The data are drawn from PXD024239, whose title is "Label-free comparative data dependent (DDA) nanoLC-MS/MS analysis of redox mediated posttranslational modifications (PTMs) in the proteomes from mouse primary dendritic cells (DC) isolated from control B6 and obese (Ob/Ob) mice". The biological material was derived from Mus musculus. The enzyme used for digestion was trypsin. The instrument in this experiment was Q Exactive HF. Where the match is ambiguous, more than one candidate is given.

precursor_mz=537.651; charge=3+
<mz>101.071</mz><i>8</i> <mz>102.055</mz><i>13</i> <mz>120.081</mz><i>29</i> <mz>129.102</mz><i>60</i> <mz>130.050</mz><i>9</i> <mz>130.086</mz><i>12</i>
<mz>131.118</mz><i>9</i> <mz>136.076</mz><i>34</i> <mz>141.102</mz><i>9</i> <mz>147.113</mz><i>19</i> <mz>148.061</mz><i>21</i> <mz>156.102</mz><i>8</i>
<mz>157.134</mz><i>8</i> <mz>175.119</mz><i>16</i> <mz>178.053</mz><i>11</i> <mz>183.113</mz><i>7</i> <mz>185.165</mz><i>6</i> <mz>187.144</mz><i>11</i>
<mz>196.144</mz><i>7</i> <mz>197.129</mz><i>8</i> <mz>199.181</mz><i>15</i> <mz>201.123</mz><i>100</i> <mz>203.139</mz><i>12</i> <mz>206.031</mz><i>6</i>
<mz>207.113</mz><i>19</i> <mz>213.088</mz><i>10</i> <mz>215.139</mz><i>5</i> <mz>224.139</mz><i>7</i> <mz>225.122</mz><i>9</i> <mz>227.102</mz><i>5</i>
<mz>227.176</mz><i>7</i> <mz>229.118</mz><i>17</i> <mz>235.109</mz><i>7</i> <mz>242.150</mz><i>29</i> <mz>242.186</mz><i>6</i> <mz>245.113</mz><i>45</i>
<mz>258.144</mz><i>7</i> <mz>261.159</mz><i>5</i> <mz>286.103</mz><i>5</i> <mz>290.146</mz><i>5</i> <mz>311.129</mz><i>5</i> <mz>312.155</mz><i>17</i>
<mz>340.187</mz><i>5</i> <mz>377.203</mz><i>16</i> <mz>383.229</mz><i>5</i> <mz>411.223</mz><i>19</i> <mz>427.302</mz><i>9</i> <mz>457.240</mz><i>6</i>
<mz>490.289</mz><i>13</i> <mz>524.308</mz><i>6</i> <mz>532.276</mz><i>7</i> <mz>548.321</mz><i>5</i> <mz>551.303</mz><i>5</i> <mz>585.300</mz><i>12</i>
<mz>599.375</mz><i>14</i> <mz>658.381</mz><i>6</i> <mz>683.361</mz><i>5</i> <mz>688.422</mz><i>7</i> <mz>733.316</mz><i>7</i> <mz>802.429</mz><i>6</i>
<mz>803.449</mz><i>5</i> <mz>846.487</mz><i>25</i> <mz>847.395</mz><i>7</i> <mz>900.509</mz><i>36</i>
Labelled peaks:
101.071: imm(Q)
102.055: imm(E)
129.102: y1-H2O
130.086: y1-NH3
147.113: y1
201.123: a2
229.118: b2
258.144: y2-H2O
312.155: internal PDV
377.203: y3
411.223: internal PDVV
490.289: y4
524.308: internal PDVVI
688.422: y6
803.449: y7
900.509: y8
Match: DIIQLKPDVVITEK
Match confidence: 99%
Calculated mass: 1609.9291 Da
Cleavages seen: 7 of 13
Protein match: T-complex protein 1 subunit gamma (Cct3, P80318)
Location: 281-294
Cleavage: one end was not made by the enzyme
Order not fixed by the main ion series: D1-I2, I3-K6, T12-E13